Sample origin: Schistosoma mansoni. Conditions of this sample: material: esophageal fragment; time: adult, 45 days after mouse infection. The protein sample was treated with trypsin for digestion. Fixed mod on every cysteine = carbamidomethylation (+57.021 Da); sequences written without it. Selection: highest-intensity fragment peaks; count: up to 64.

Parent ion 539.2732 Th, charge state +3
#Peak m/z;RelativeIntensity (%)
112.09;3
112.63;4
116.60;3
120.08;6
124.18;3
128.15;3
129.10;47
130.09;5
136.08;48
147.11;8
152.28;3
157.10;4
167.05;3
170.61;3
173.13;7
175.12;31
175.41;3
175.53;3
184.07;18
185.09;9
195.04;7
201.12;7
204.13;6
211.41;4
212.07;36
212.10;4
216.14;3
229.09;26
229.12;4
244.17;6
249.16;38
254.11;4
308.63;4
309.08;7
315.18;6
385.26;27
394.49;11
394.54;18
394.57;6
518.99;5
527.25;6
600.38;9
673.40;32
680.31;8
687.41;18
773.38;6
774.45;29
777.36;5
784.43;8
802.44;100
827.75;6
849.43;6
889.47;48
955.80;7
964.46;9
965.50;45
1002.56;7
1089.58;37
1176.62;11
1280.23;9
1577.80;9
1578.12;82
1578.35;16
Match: NNNPSSLDSSSKPIR
How sure: 0.99
Monoisotopic mass: 1614.7962 Da
Mass error: +1.0 ppm
Explained intensity: 29%
Backbone bonds with an ion: 10 of 14
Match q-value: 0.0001
Observed mass: 1614.798 Da
Order not shown by the fragments: N3-P4, S11-K12, P13-I14
Explained peaks:
889.47 y8
1089.58 y10
212.07 b2-NH3
175.12 y1
774.45 y7
385.26 y3
229.09 b2
687.41 y6
1176.62 y11
600.38 y5
1002.56 y9
112.09 imm. R-NH3